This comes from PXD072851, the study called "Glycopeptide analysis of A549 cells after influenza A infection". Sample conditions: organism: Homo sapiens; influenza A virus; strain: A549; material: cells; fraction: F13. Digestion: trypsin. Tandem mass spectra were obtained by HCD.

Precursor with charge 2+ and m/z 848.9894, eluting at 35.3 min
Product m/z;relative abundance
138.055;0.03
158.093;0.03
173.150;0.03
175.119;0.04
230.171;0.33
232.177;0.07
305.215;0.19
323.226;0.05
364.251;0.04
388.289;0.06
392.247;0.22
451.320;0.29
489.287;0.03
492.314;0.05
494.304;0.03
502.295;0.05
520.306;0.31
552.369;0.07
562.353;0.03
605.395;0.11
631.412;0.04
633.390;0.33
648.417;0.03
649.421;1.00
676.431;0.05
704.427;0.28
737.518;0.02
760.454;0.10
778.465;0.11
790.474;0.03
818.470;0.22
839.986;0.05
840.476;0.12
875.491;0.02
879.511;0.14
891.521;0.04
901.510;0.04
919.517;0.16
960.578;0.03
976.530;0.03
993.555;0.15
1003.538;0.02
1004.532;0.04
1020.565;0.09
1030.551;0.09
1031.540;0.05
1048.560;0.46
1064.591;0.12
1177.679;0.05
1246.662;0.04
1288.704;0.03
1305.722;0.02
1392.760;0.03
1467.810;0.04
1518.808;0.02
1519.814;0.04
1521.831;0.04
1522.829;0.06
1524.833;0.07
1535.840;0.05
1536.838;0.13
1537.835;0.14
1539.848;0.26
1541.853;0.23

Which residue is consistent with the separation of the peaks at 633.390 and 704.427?
Between the peaks lies a gap of 71.037, matching alanine (A), for which the residue mass is 71.037.

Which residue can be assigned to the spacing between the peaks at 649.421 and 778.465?
The peaks are 129.044 apart, matching glutamate (E) with residue mass 129.043.

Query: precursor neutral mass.
Computed: 1695.964 Da. Method: (m/z − 1.00728) × 2.

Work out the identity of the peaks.
y1 +K[TMTpro] = 451.320; y2 +T = 552.369; y3 +P = 649.421; y4 +E = 778.465; y5 +T = 879.511; y6 +N = 993.555; y7 +A = 1064.591; y8 +L = 1177.679; b1 +[TMTpro]-S = 392.247; b2 +Q = 520.306; b3 +L = 633.390; b4 +A = 704.427; b5 +N = 818.470; b6 +T = 919.517; b7 +E = 1048.560; b9 +PT = 1246.662; y3-H2O = 631.412; y4-H2O = 760.454; y6-NH3 = 976.530; y9-NH3 = 1288.704; b2-H2O = 502.295; b6-H2O = 901.510; b7-H2O = 1030.551; b7-NH3 = 1031.540; a1 = 364.251; a2 = 492.314; a3 = 605.395; a4 = 676.431; a5 = 790.474; a6 = 891.521; a7 = 1020.565; precursor-H2O++ = 839.986; precursor-NH3++ = 840.476; tag ion = 305.215

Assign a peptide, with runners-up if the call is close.
[TMTpro]-SQLANTEPTK[TMTpro]
Posterior probability: 99%
Other candidates: n/a

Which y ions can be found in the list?
y1, y2, y3, y4, y5, y6, y7 and y8.